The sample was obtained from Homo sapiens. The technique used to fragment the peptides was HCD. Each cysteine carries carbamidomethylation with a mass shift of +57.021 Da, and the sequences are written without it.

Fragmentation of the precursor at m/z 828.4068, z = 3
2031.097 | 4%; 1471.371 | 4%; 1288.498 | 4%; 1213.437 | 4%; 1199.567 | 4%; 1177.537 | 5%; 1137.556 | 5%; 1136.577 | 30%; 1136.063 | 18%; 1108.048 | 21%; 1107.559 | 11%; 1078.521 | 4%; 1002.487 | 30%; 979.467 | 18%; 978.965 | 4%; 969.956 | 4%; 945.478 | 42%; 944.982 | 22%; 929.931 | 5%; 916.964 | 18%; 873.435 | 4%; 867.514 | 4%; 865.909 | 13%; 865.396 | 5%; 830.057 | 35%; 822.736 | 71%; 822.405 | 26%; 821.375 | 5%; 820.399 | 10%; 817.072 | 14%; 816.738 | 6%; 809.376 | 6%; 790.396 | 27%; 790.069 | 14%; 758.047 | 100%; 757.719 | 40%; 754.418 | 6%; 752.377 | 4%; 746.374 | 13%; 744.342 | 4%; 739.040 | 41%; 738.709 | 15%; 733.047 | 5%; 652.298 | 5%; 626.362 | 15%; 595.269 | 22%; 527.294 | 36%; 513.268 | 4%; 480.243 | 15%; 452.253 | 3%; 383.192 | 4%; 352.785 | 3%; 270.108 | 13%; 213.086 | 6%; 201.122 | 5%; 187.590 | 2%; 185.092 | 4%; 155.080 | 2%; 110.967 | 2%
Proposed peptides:
- DPGPLDGPDLQASHSELQVPTPGR (good)
Modified residues: none; Bond coverage: 11 of 23; Taxon: Homo sapiens; Residues the ladder does not order: P4-L5, P8-S15, P20-R24
Annotated peaks: 527.29 (y5), 626.36 (y6), 754.42 (y7), 867.51 (y8), 944.98 (y18²⁺), 1002.49 (y19²⁺), 1107.56 (y21²⁺), 738.71 (y21³⁺), 1136.06 (y22²⁺), 757.72 (y22³⁺), 790.07 (y23³⁺), 213.09 (b2), 270.11 (b3), 480.24 (b5), 595.27 (b6), 652.30 (b7), 744.34 (b15²⁺), 865.40 (b17²⁺), 978.97 (b19²⁺), 969.96 (b19-H2O²⁺), 185.09 (a2), 822.41 (p-H2O³⁺), 822.74 (p-NH3³⁺), 383.19 (int. GPLD), 758.05 (y22³⁺ 13C), 945.48 (y18²⁺ 13C)